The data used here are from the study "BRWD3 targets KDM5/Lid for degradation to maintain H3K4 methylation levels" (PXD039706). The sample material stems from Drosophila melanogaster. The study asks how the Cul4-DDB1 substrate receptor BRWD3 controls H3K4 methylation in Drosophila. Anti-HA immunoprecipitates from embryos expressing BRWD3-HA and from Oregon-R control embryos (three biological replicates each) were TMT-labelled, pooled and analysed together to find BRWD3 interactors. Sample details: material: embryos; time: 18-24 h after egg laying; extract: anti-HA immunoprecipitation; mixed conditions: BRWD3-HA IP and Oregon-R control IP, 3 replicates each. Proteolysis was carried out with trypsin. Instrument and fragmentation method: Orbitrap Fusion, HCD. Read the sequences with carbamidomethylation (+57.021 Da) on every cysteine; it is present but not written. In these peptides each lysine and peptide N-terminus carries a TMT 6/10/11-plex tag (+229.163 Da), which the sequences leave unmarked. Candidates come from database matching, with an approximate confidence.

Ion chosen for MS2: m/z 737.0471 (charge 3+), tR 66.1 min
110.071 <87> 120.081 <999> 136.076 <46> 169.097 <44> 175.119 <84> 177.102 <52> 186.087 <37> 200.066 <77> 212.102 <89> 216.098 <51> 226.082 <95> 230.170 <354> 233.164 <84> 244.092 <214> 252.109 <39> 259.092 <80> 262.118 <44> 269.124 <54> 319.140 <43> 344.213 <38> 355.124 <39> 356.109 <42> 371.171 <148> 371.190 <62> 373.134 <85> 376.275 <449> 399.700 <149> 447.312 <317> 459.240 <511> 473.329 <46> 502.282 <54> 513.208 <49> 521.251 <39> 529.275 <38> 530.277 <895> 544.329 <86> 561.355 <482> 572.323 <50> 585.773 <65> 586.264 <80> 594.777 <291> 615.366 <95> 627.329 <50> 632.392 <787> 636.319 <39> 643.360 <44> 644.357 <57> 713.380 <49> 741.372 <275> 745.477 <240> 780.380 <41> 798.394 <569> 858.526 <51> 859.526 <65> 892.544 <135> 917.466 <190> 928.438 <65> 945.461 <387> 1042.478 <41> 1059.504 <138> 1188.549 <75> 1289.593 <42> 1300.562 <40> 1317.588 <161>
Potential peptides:
1. NDAPNGFNEEFIANAK 99%
PTMs: only the fixed ones | Formula: C92[13C]8H151N23[15N]2O31 | Monoisotopic mass: 2208.1217 Da | Precursor mass error: -1.0 ppm | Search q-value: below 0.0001 | Observed mass: 2208.119 Da
Fragment matches:
ion	m/z
F immonium	120.081
AP internal	169.097
AN internal	186.087
PN internal	212.102
NE-CO internal	216.098
NE-H2O internal	226.082
cleaved tag	230.170
NE internal	244.092
EE internal	259.092
FN internal	262.118
PNG internal	269.124
NGF internal	319.140
b1	344.213
NEE-H2O internal	355.124
NEE internal	373.134
y1	376.275
y2	447.312
b2	459.240
a3	502.282
b3	530.277
y3-NH3	544.329
y3	561.355
y4-NH3	615.366
b4	627.329
y4	632.392
a5	713.380
b5	741.372
y5	745.477
b6-H2O	780.380
b6	798.394
y6	892.544
a7	917.466
b7-NH3	928.438
b7	945.461
b8-NH3	1042.478
b8	1059.504
b9	1188.549
a10	1289.593
b10-NH3	1300.562
b10	1317.588